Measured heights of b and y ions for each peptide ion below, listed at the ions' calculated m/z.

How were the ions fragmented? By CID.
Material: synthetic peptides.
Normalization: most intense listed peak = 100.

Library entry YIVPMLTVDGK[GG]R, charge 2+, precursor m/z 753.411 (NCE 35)
277.155 14 b(2)
376.223 7 b(3)
474.278 8 y(3)
565.803 100 y(9)(2+)
589.305 8 y(4)
604.316 2 b(5)
615.337 41 y(10)(2+)
666.355 1 b(11)(2+)
671.879 2 y(11)(2+)
688.374 7 y(5)
717.400 8 b(6)
789.421 14 y(6)
818.448 2 b(7)
902.505 8 y(7)
917.516 2 b(8)
1032.543 3 b(9)
1033.546 2 y(8)
1130.599 58 y(9)
1229.667 3 y(10)

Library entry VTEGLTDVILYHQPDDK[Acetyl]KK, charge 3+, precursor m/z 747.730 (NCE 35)
387.187 2 b(4)
445.313 2 y(3)
500.271 3 b(5)
519.272 2 y(8)(2+)
560.340 4 y(4)
601.319 7 b(6)
657.346 6 y(10)(2+)
675.367 18 y(5)
713.888 4 y(11)(2+)
716.346 6 b(7)
735.385 1 b(13)(2+)
763.422 6 y(12)(2+)
772.420 3 y(6)
815.415 2 b(8)
820.936 14 y(13)(2+)
841.425 1 b(15)(2+)
871.460 54 y(14)(2+)
900.479 1 y(7)
928.499 12 b(9)
956.512 51 y(16)(2+)
1021.034 100 y(17)(2+)
1037.537 1 y(8)
1041.583 2 b(10)
1048.039 2 b(18)(2+)
1071.557 18 y(18)(2+)

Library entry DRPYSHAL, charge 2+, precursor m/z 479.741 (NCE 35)
203.139 6 y(2)
272.135 4 b(2)
340.198 3 y(3)
378.675 100 b(6)(2+)
414.193 98 b(7)(2+)
422.227 60 y(7)(2+)
427.230 2 y(4)
532.251 3 b(4)
619.283 10 b(5)
687.346 8 y(6)
756.342 15 b(6)